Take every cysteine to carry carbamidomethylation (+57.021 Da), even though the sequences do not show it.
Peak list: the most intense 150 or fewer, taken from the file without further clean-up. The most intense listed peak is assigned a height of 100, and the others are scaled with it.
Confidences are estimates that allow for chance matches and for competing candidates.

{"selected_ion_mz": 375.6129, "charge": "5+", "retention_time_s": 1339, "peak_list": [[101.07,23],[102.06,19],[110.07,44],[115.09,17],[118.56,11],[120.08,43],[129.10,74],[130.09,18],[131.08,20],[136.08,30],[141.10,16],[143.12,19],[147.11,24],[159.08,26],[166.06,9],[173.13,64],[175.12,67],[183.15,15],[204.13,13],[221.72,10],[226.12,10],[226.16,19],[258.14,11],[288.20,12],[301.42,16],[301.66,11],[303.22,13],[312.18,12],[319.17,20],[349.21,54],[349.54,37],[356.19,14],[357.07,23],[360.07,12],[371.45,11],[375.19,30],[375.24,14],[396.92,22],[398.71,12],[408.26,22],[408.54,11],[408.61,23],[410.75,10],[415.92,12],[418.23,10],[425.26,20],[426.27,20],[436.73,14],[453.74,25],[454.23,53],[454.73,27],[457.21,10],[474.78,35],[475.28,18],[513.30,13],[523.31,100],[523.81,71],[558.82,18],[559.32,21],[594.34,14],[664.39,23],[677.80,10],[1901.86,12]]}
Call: KPLSSSSAAPQRPIAAHR (prob. 99%)
Modifications: none
Theoretical neutral mass: 1873.0282 Da
Mass error: -0.1 ppm
Species: Equus caballus
Measured neutral mass: 1873.028 Da
Ion assignments: 101.07 [imm Q], 110.07 [imm H], 175.12 [y1], 226.16 [b2], 312.18 [y2], 349.21 [y9+++], 349.54 [y9+++ 13C], 375.19 [internal LSSS], 408.26 [b4-H2O], 410.75 [y7++], 426.27 [b4], 474.78 [y8++], 475.28 [y8++ 13C], 513.30 [b5], 523.31 [y9++], 523.81 [y9++ 13C], 594.34 [y11++], 664.39 [y6]

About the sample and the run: Sample source (organism): Equus caballus. Proteins were digested with trypsin. Fragmentation was carried out by HCD, with Q Exactive HF as the instrument.